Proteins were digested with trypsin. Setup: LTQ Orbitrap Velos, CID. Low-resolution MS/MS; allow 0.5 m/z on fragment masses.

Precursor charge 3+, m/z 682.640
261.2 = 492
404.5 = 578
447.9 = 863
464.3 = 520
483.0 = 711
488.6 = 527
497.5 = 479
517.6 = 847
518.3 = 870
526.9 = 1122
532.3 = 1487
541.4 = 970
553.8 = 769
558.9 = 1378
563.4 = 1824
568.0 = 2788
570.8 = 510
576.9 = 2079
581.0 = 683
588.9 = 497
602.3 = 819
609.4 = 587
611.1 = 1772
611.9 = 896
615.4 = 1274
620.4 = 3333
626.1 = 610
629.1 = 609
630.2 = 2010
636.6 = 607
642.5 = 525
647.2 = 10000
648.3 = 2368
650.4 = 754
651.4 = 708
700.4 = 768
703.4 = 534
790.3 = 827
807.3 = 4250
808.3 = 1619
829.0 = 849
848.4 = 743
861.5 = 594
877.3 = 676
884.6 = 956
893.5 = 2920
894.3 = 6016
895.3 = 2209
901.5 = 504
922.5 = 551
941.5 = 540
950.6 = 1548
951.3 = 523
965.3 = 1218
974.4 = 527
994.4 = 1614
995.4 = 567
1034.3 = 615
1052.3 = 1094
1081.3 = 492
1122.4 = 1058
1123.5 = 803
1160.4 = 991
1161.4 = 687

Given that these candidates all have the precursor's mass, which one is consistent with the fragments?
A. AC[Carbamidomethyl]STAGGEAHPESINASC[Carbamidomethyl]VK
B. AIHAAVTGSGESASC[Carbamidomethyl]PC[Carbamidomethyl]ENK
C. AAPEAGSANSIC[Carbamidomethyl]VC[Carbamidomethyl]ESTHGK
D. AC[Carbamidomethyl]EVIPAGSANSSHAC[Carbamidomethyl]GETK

B fits best.

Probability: 99%
Peak assignments:
- y2, 261.2
- y7++, 447.9
- b5, 464.3
- y9++, 526.9
- b12-H2O++, 532.3
- b12++, 541.4
- b6, 563.4
- b13-H2O++, 568.0
- b13++, 576.9
- b14++, 620.4
- y5-H2O, 629.1
- y5-NH3, 630.2
- y5, 647.2
- y5 isotope, 648.3
- b15++, 700.4
- b8-H2O, 703.4
- b9-H2O or y6-NH3, 790.3
- y6, 807.3
- b17++, 829.0
- y7-NH3, 877.3
- b18-H2O++, 884.6
- b18++, 893.5
- y7, 894.3
- y7 isotope, 895.3
- b19++, 950.6
- y8, 965.3
- b11, 994.4
- b11 isotope, 995.4
- y9-H2O, 1034.3
- y9, 1052.3
- b12, 1081.3